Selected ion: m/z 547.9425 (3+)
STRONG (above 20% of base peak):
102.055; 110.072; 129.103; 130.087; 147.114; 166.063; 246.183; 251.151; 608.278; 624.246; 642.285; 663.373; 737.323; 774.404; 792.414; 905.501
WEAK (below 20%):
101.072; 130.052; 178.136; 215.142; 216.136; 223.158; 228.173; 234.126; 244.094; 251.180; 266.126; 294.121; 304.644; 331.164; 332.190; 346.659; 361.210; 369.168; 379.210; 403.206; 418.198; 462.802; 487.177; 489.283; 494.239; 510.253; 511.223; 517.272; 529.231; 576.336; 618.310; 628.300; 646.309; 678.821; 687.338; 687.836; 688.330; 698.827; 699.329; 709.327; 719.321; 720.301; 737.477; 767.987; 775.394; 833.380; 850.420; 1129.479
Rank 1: LHQDNEIESSKDVK
Match probability: 99%
Not ruled out: none close
Mods: none
Chemical formula: C68H112N20O27
Monoisotopic mass: 1640.8006 Da
Precursor mass error: +3.1 ppm
Intensity explained: 78%
Organism: Saccharomyces cerevisiae
Neutral mass: 1640.806 Da
Residues whose order the peaks leave open: L1-H2, S10-K11
Peak identities: 101.072 [imm. Q], 102.055 [imm. E], 110.072 [imm. H], 129.103 [y1-H2O], 130.087 [y1-NH3], 147.114 [y1], 216.136 [internal SK], 223.158 [a2], 228.173 [y2-H2O], 244.094 [internal QD], 246.183 [y2], 251.151 [b2], 266.126 [internal HQ], 304.644 [b5++], 331.164 [internal SKD], 332.190 [y6++], 361.210 [y3], 369.168 [b6++], 379.210 [b3], 418.198 [internal SSKD], 494.239 [b4], 576.336 [y5], 608.278 [b5], 663.373 [y6], 687.338 [y12-H2O++], 687.836 [y12-NH3++], 698.827 [b12++], 699.329 [b12++ isotope], 709.327 [a6], 719.321 [b6-H2O], 720.301 [b6-NH3], 737.323 [b6], 774.404 [y7-H2O], 775.394 [y7-NH3], 792.414 [y7], 833.380 [b7-NH3], 850.420 [b7], 905.501 [y8]

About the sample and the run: Organism of origin: Saccharomyces cerevisiae. Recorded for this sample: material: mitochondria; genotype: fmp40 deletion; method: Orbitrap Exploris 480, DDA positive mode. Digestion of the proteins employed trypsin. How were the ions fragmented? By HCD.